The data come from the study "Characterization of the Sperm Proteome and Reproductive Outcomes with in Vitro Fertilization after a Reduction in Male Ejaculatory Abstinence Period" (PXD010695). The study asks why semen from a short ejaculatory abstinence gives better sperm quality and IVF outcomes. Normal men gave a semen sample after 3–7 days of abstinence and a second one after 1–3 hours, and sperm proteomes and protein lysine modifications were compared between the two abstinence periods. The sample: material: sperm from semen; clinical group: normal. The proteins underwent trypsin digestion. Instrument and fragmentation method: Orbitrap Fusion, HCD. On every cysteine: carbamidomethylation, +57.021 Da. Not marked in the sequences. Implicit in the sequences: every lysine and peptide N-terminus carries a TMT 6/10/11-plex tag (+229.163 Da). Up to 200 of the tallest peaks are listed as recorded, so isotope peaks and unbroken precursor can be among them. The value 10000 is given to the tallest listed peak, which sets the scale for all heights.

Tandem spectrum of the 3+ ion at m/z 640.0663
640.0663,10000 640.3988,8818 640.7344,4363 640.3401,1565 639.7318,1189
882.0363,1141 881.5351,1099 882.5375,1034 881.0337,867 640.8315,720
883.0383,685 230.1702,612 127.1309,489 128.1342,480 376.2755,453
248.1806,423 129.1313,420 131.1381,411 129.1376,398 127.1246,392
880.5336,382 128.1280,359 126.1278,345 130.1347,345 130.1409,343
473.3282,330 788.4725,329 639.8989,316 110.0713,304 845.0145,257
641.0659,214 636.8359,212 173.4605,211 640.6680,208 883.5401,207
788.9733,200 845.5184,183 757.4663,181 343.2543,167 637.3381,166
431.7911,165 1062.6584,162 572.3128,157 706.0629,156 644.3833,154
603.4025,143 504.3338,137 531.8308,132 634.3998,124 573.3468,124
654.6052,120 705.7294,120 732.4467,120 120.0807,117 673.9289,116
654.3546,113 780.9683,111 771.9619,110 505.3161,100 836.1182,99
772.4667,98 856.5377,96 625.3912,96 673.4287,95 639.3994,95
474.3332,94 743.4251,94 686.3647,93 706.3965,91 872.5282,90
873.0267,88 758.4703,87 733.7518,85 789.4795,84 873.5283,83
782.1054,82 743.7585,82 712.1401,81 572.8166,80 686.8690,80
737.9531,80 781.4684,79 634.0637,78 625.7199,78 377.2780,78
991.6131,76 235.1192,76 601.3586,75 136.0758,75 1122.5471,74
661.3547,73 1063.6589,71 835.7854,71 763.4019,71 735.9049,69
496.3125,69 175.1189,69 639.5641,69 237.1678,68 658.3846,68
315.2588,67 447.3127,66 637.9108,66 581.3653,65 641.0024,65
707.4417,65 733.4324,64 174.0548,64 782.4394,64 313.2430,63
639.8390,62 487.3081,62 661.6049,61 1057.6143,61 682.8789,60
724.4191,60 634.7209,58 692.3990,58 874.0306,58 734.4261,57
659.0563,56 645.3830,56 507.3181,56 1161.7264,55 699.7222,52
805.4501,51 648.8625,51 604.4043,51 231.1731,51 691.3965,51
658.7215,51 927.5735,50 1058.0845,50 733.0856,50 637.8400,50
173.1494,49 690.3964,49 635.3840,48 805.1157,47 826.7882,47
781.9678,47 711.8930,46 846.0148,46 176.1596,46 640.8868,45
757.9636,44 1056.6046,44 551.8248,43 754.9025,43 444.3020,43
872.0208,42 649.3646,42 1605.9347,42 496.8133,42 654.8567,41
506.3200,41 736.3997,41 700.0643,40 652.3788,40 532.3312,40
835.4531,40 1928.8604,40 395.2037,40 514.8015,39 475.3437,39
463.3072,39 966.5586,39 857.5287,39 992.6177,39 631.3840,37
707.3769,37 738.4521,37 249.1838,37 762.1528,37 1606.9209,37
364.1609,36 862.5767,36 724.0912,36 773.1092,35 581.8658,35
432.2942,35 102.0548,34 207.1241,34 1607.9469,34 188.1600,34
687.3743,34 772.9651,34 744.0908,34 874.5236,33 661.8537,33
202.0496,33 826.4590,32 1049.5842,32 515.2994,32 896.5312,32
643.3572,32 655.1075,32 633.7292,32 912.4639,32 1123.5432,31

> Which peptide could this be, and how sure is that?
1) LTEALVAEKEK	0.99

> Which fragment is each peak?
640.07 parent^3; 640.40 parent^3 13C; 640.73 parent^3 13C2; 230.17 whole tag; 127.13 reporter; 128.13 reporter; 376.28 y1; 129.13 reporter; 131.14 reporter; 129.14 reporter; 127.12 reporter; 128.13 reporter; 126.13 reporter; 130.13 reporter; 130.14 reporter; 788.47 y10^2; 788.97 y10^2 13C; 757.47 b5; 343.25 b1; 431.79 y3^2; 1062.66 y5; 644.38 b4; 531.83 y5^2; 634.40 parent-NH3^3; 573.35 b3; 673.93 y8^2 13C; 771.96 b10^2; 505.32 y2; 772.47 b10^2 13C; 856.54 b6; 673.43 y8^2; 758.47 b5 13C; 789.48 y10^2 13C2; 737.95 y9^2; 634.06 parent-H2O^3; 377.28 y1 13C; 991.61 y4; 1063.66 y5 13C; 496.31 y4^2; 315.26 a1; 637.91 y7^2; 581.37 y6^2; 707.44 b9^2; 487.31 y2-H2O; 645.38 b4 13C; 1161.73 y6; 231.17 whole tag 13C; 927.57 b7; 1056.60 b8; 444.30 b2; 496.81 y4^2 13C; 506.32 y2 13C; 532.33 y5^2 13C; 992.62 y4 13C; 738.45 y9^2 13C; 862.58 y3; 581.87 y6^2 13C; 432.29 y3^2 13C; 102.05 imm. E; 772.97 b10^2 13C2

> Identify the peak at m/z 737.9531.
The identity of the m/z 737.9531 peak is y9^2: the last 9 residues (EALVAEKEK), charge 2+.

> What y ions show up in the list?
y1, y2, y3, y4, y5, y6, y7, y8, y9 and y10.

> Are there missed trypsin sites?
1 (after K9).